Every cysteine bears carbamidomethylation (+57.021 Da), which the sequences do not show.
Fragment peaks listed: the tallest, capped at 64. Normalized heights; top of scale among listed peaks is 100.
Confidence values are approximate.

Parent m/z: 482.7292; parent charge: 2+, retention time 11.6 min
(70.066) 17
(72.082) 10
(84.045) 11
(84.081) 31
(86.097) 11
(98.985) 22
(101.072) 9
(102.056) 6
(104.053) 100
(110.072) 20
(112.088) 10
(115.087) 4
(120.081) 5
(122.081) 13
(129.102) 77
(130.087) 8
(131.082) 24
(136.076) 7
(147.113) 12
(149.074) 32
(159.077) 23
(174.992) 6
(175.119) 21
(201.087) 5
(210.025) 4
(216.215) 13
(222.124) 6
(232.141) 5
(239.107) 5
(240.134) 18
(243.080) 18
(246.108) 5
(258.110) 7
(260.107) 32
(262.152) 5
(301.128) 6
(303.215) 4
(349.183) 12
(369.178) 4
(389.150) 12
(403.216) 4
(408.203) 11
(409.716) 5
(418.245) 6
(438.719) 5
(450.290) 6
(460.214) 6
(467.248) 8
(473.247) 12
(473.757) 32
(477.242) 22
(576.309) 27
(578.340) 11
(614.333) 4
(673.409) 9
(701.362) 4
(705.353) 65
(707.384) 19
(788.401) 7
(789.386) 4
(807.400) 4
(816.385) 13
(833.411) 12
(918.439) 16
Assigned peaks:
- y1+ +R, 175.119
- y2+ +S, 262.152
- y3+ +S, 349.183
- y4+ +Q, 477.242
- y5+ +V, 576.309
- y6+ +E, 705.353
- y7+ +Q, 833.411
- b2+ +MQ, 260.107
- b3+ +E, 389.150
- y4-NH3+, 460.214
- y7-NH3+, 816.385
- y7-H2O++, 408.203
- b2-NH3+, 243.080
- imm V, 72.082
- imm E-H2O, 84.045
- imm Q, 101.072
- imm E, 102.056
- imm M, 104.053
- imm R-NH3, 112.088
Assignment: MQEVQSSR
How sure: firm, 99%
Formula: C37H65N13O15S | Calculated monoisotopic mass: 963.4444 Da | Error: -0.6 ppm | Bonds covered: 7 of 7 | Neutral mass: 963.444 Da | Cleavage: one end was not made by the enzyme | Order taken from the database: none

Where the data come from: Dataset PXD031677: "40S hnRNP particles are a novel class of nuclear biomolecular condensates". Sample source (organism): Homo sapiens. The protease here was trypsin.